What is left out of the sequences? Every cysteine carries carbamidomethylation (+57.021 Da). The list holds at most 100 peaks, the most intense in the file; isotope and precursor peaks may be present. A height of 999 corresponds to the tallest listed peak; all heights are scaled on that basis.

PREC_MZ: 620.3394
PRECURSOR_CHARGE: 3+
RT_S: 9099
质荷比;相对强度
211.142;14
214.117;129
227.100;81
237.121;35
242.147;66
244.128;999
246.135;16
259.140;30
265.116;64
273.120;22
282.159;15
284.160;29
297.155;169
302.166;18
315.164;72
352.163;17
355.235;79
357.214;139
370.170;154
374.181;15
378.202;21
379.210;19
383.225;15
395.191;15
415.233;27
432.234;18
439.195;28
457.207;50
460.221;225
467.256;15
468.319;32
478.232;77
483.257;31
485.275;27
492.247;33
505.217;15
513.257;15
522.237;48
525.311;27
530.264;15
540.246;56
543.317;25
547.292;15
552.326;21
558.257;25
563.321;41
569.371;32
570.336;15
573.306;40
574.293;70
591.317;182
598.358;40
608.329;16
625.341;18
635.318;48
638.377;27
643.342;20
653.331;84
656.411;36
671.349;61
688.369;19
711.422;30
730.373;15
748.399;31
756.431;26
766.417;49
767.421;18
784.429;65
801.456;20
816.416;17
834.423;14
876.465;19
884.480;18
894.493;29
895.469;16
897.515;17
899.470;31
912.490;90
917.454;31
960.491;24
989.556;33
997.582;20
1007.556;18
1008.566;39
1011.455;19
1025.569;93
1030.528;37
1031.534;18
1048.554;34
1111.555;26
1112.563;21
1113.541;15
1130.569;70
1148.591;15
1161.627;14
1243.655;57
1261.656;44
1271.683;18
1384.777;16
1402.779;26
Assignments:
  244.128 y_2 +PQ
  357.214 y_3 +L
  485.275 y_4 +Q
  598.358 y_5 +L
  214.117 b_2 +NV
  315.164 b_3 +T
  478.232 b_4 +Y
  591.317 b_5 +L
  688.369 b_6 +P
  960.491 b_9 +SGQ
  1261.656 b_12 +STL
  227.100 y_2-NH3
  297.155 b_3-H2O
  460.221 b_4-H2O
  573.306 b_5-H2O
  574.293 b_5-NH3
  671.349 b_6-NH3
  1130.569 b_11-H2O
  1243.655 b_12-H2O
  563.321 a_5
  273.120 internal SGQ
  355.235 internal LLQ
  378.202 internal TYL
  457.207 internal PSGQS
  468.319 internal LLQL
  558.257 internal PSGQST
Peptide candidates:
1) NVTYLPSGQSTLLQLPQ - secure
PTMs: none | Calculated monoisotopic mass: 1857.9836 Da | Mass error: +6.8 ppm | Measured neutral mass: 1857.996 Da

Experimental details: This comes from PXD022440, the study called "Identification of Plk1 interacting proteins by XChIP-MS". Organism(s): Xenopus laevis. Sample details: material: chromatin immunoprecipitate from sperm nuclei replicated in egg extract; extract: formaldehyde cross-linked chromatin immunoprecipitation, in-gel tryptic digest. The protease used was trypsin. Source instrument: TripleTOF 4600.